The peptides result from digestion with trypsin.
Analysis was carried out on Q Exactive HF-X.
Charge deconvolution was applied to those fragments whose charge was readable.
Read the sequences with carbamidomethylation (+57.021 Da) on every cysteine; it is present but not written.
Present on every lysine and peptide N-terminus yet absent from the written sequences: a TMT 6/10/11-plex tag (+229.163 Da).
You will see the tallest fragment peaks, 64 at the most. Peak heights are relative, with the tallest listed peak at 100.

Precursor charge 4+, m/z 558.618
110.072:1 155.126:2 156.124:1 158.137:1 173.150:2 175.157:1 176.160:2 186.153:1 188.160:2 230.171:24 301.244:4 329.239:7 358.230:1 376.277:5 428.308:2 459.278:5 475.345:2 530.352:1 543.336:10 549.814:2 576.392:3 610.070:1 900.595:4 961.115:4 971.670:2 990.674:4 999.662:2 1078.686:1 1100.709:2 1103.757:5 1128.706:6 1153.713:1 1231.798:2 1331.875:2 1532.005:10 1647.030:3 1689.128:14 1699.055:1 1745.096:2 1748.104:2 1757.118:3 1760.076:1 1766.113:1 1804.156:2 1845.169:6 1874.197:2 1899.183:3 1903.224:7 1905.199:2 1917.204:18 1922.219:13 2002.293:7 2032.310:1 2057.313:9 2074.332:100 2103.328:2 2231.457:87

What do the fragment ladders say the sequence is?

The precursor, m/z 558.618 with charge state 4+, has neutral mass 2230.443 Da.

The y ladder begins at 19.018 (water plus a proton) and is read from the C-terminus:
y1 376.277: +357.259 = K(+229.16)
y2 475.345: +99.068 = V
y3 576.392: +101.047 = T
y5 990.674: +414.282 = tentatively G + K(+229.16), order unknown
y6 1103.757: +113.083 = L/I
y8 1331.875: +228.118 = tentatively D + L/I, or E + V, order unknown
y9 1689.128: +357.253 = K(+229.16)
y10 1804.156: +115.028 = D
y11 1903.224: +99.068 = V
How far from the last y ion to MH+? 328.23 = V with the terminal +229.16

Reading the b ions from the N-terminus, with a proton (1.007) as the start:
b1 329.239: +328.232 = V with the terminal +229.16
b2 428.308: +99.069 = V
b3 543.336: +115.028 = D
b4 900.595: +357.259 = K(+229.16)
b5 999.662: +99.067 = V
b6 1128.706: +129.044 = E
b ion 1757.118: +628.412 = residues left unassigned
How far from the last b ion to MH+ minus water? 456.32 = tentatively K(+229.16) + V, order unknown

The steps fix VVDKVEL{414.282}TVK, where a mass stands for residues that they leave open. L is written for L/I.

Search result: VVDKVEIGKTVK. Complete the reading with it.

The gap of 414.282 is GK[TMT6plex], calculated 414.279.
Total: 2230.444 Da calculated, 2230.443 Da from the precursor.

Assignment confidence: high, 99%
Explained peaks: {"230.17": "cleaved tag", "301.24": "a1", "329.24": "b1", "376.28": "y1", "428.31": "b2", "475.35": "y2", "543.34": "b3", "576.39": "y3", "900.60": "b4", "971.67": "a5", "990.67": "y5", "999.66": "b5", "1100.71": "a6", "1103.76": "y6", "1128.71": "b6", "1331.88": "y8", "1689.13": "y9", "1757.12": "b10", "1804.16": "y10", "1903.22": "y11", "2231.46": "precursor"}